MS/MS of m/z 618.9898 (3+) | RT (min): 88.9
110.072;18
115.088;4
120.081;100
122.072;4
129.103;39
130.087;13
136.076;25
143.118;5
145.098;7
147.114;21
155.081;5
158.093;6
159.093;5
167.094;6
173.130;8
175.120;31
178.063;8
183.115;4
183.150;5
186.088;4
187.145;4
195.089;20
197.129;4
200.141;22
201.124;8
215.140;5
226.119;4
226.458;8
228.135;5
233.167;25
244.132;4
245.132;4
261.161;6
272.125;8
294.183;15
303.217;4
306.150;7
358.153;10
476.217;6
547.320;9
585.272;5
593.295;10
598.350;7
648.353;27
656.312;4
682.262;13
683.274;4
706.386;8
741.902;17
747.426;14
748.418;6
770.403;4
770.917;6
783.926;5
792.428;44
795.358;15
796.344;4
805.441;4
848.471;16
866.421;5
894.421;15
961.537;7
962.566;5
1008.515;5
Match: DGVTATDLVLTVTQMLR plus a sodium ion in place of a proton (+21.982 Da), site not determined (probable)
Measured neutral mass: 1853.948 Da
Peak assignments:
158.093: y1-NH3
175.120: y1
244.132: a3
272.125: b3
648.353: y5
682.262: b7
706.386: y12^2
741.902: y13^2
747.426: y6
783.926: y14-NH3^2
792.428: y14^2
795.358: b8
848.471: y7
866.421: a9
894.421: b9

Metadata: Digestion of the proteins employed trypsin. Fragmentation by HCD.